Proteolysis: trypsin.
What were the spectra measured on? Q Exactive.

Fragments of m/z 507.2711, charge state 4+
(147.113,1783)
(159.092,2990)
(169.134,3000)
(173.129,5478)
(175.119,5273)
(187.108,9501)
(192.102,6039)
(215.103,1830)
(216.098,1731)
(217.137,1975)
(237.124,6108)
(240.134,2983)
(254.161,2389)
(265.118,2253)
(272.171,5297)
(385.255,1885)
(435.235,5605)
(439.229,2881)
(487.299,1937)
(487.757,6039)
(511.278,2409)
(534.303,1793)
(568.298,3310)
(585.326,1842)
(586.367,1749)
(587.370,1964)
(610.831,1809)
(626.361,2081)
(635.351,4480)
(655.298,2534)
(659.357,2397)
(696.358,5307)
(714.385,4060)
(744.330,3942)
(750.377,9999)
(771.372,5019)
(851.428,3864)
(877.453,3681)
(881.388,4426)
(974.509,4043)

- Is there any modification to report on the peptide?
  No.

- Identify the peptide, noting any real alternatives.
  1) RPWAGQVEKPPEEHIPR [99%]

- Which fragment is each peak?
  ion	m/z
y(1)	175.12
y(2)	272.17
y(3)	385.26
y(7)	877.45
y(7)++	439.23
y(8)	974.51
y(8)++	487.76
b(2)	254.16
b(4)	511.28
b(5)	568.30
b(6)	696.36
immonium W	159.09

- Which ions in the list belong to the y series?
  y1, y2, y3, y7 and y8.

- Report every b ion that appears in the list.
  b2, b4, b5 and b6.

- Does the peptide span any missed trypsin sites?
  None present.

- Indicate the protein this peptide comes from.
  Galactose-1-phosphate uridylyltransferase (galt, A0A8P4GG93), residues 35 to 51.